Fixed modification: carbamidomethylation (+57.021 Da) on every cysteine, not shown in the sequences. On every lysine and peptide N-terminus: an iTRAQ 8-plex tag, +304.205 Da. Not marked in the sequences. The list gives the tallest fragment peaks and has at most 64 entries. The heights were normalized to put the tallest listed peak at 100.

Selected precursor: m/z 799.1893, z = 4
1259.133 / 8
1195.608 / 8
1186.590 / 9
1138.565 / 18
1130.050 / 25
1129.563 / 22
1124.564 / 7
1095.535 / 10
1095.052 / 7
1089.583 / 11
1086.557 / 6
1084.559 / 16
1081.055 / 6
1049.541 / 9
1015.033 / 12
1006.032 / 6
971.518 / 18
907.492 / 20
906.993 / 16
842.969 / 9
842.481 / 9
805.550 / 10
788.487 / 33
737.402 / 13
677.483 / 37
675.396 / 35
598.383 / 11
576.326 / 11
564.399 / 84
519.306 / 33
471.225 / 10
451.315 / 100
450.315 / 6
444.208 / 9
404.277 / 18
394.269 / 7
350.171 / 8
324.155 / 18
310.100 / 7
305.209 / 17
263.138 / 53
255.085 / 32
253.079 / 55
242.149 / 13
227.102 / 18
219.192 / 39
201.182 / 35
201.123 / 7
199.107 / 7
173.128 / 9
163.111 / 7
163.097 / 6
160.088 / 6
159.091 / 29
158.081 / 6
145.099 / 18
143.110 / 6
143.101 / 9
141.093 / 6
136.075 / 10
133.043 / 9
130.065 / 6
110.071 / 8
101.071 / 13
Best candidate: VN[+0.9840]GVLWDLDRPLEESCSLQLLK (very high, 99%)
Formula: C128[13C]14H233N35[15N]2O43S | Calculated mass: 3192.7314 Da | Error: -1.0 ppm | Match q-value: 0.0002 | Source protein: threonine--tRNA ligase (C7M84_018032, A0A3R7QDG2) | Protein's organism: Penaeus vannamei
Annotated peaks: 101.071 (imm. Q), 133.043 (imm. C(cam)), 159.091 (imm. W), 173.128 (int. SL-CO), 201.123 (int. SL), 242.149 (int. LQ), 404.277 (b1), 451.315 (y1), 519.306 (b2), 564.399 (y2), 576.326 (b3), 675.396 (b4), 677.483 (y3), 737.402 (b10²⁺), 788.487 (b5), 805.550 (y4), 842.481 (b12²⁺), 906.993 (b13²⁺), 907.492 (b13²⁺ isotope), 971.518 (b14²⁺), 1006.032 (b15-H2O²⁺), 1015.033 (b15²⁺), 1089.583 (b7), 1095.052 (b16²⁺), 1129.563 (b17-H2O²⁺), 1130.050 (b17-NH3²⁺), 1138.565 (b17²⁺), 1186.590 (b18-NH3²⁺), 1259.133 (b19²⁺)

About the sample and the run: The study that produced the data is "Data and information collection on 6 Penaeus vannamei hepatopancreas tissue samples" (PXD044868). Derived from Penaeus vannamei. Recorded for this sample: material: hepatopancreas; treatment: white spot syndrome virus infection; time: 12 h post infection. Digestion of the proteins employed trypsin. The instrument in this experiment was Q Exactive HF.